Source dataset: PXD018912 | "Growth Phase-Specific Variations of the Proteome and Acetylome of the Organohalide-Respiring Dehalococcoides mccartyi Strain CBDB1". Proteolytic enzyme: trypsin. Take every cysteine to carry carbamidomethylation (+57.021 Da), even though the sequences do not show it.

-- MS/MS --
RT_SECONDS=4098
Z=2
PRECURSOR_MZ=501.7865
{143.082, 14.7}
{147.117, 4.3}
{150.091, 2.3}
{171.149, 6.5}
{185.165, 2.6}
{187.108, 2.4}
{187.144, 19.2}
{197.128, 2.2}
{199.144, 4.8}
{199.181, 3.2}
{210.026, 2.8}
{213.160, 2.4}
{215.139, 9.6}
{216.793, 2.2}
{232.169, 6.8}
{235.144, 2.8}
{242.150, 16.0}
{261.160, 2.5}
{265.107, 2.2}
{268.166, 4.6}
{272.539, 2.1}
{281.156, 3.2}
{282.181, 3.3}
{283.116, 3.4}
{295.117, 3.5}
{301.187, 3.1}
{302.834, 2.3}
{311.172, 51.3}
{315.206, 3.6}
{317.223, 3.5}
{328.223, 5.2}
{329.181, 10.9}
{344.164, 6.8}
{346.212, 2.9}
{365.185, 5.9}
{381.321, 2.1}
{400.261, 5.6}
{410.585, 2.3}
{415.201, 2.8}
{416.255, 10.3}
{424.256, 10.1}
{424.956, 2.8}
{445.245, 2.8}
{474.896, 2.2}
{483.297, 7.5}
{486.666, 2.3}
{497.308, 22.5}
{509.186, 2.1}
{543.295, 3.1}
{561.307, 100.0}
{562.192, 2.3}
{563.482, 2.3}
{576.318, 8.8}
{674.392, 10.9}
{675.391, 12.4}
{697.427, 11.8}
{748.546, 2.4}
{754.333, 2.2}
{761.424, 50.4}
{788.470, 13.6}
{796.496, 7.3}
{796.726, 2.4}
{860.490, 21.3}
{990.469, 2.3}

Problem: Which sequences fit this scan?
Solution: (carb)-VVSIPVM(ox)AK (strong, 85%)

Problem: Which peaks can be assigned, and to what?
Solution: y5 (561.307), b3-18 (311.172), y7 (761.424), y5-64 (497.308), y8 (860.490), b2 (242.150), b1 (143.082), y7-64 (697.427), b3 (329.181), y6 (674.392), b4-18 (424.256), y8-64 (796.496), internal PVM(ox) (344.164), y3 (365.185), y5^2+ (281.156), a3 (301.187), internal PVM(ox)A (415.201), internal VS (187.108), internal PV (197.128)